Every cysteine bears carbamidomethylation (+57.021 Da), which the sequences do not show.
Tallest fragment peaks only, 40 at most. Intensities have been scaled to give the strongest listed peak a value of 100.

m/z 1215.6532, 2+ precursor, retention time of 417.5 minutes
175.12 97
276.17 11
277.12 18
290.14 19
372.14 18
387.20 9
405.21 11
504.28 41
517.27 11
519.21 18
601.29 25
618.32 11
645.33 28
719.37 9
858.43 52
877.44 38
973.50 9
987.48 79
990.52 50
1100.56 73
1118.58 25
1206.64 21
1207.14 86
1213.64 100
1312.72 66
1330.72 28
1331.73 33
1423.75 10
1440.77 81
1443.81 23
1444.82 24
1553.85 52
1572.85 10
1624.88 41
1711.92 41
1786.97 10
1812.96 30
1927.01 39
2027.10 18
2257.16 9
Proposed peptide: KFEVNTSAIQVLIENVQNLDR (prob. 99%)
PTMs: none
Elemental formula: C106H176N30O35
Matched intensity: 88%
Bond coverage: 17 of 20
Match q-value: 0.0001
From protein: Clathrin heavy chain (TRIADDRAFT_51044, B3SAN9)
Measured neutral mass: 2429.292 Da
What each peak is:
175.12 97 y1
276.17 11 b2
277.12 18 internal-FE
290.14 19 y2
372.14 18 none
387.20 9 b3-H2O
405.21 11 b3
504.28 41 b4
517.27 11 y4
519.21 18 none
601.29 25 b5-NH3
618.32 11 b5
645.33 28 y5
719.37 9 b6
858.43 52 y7
877.44 38 b8
973.50 9 b9-NH3
987.48 79 y8
990.52 50 b9
1100.56 73 y9
1118.58 25 b10
1206.64 21 prec-H2O++
1207.14 86 none
1213.64 100 y10
1312.72 66 y11
1330.72 28 b12
1331.73 33 b12 M+1
1423.75 10 y12-NH3
1440.77 81 y12
1443.81 23 b13
1444.82 24 b13 M+1
1553.85 52 y13
1572.85 10 b14
1624.88 41 y14
1711.92 41 y15
1786.97 10 none
1812.96 30 y16
1927.01 39 y17
2027.10 18 none
2257.16 9 none

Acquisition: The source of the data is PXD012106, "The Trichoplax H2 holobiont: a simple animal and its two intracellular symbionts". Origin (species): Trichoplax sp. H2. Experimental condition: material: whole animals. The digestion used trypsin. Fragment spectra were generated by HCD and measured on Q Exactive.